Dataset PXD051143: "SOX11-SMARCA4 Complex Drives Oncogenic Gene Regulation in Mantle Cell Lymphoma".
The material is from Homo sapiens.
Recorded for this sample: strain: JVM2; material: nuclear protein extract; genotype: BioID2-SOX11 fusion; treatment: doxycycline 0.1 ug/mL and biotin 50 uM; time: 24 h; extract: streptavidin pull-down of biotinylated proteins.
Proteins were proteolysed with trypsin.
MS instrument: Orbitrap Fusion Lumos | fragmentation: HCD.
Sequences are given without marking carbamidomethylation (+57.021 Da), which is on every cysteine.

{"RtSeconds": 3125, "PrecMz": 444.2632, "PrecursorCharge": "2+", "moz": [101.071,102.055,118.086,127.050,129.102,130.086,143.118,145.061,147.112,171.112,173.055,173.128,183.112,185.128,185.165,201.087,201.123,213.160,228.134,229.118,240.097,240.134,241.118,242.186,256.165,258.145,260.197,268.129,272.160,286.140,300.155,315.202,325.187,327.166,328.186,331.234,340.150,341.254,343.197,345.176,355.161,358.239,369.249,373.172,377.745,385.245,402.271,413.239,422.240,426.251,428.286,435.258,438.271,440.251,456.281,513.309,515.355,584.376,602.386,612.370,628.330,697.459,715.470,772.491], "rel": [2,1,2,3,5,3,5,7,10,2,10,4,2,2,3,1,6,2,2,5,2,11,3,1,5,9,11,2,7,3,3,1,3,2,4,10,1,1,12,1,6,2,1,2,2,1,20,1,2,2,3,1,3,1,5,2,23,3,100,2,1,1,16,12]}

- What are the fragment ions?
  147.112 y1, 260.197 y2, 331.234 y3, 402.271 y4, 515.355 y5, 602.386 y6, 715.470 y7, 358.239 y7 2+, 772.491 y8, 173.055 b2, 286.140 b3, 373.172 b4, 628.330 b7, 129.102 y1-H2O, 130.086 y1-NH3, 242.186 y2-H2O, 385.245 y4-NH3, 584.376 y6-H2O, 697.459 y7-H2O, 377.745 y8-H2O 2+, 268.129 b3-H2O, 355.161 b4-H2O, 145.061 a2, 258.145 a3, 345.176 a4, 435.258 parent-H2O 2+, 143.118 int(GL-CO), 171.112 int(GL), 173.128 int(LS-CO), 183.112 int(LS-H2O), 185.128 int(LA), 201.123 int(LS), 256.165 int(LAA), 272.160 int(SLA), 343.197 int(SLAA), 369.249 int(LAAL)

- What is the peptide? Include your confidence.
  {"N[+0.9840]GLSLAALK": "99%"}

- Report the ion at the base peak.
  For m/z 602.386, the assignment is y6: the last 6 residues (SLAALK), charge 1+.

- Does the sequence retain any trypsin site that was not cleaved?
  Count: 0.